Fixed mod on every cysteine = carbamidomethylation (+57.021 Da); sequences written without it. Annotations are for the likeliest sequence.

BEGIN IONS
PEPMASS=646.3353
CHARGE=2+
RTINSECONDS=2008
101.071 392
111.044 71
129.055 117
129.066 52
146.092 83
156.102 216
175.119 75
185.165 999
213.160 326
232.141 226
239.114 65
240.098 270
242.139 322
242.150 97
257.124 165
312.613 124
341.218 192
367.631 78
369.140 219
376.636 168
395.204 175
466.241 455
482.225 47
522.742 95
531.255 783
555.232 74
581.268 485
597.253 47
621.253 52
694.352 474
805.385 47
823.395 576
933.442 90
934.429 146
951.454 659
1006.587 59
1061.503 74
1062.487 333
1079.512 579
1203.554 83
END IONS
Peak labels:
y1 +R 175.119
y2 +G 232.141
y3 +Y 395.204
y4 +A 466.241
y5 +D 581.268
y6 +L 694.352
y7 +E 823.395
y8 +Q 951.454
y9 +Q 1079.512
b2 +VI 213.160
b3 +Q 341.218
y7-H2O 805.385
y8-H2O 933.442
y8-NH3 934.429
y9-H2O 1061.503
y9-NH3 1062.487
y9-H2O++ 531.255
a2 185.165
internal IQ 242.150
internal QQ 257.124
immonium Q 101.071
Top candidate: VIQQELDAYGR
Confidence: firm
Elemental formula: C56H90N16O19
Calculated mass: 1290.6568 Da
Bonds covered: 9 of 10
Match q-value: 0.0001

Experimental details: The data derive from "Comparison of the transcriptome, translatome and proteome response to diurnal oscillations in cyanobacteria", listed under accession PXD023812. Sample organism: Synechocystis sp. PCC 6803 substr. GT-I. Bead-beating lysis in 8 M urea/TEAB, DTT/CAA reduction-alkylation, Lys-C then trypsin digestion, C18 Sep-Pak cleanup; nanoLC on 50 cm C18 column, 90 min gradient, Q Exactive HF data-dependent Top 8 acquisition. The sample: strain: PCC 6803 substrain GT-I; material: cells; medium: BG-11; setting: turbidostat photobioreactor, artificial day-night light regime, 7% CO2. Digestion was done with trypsin. Run on Q Exactive HF, fragmented with HCD.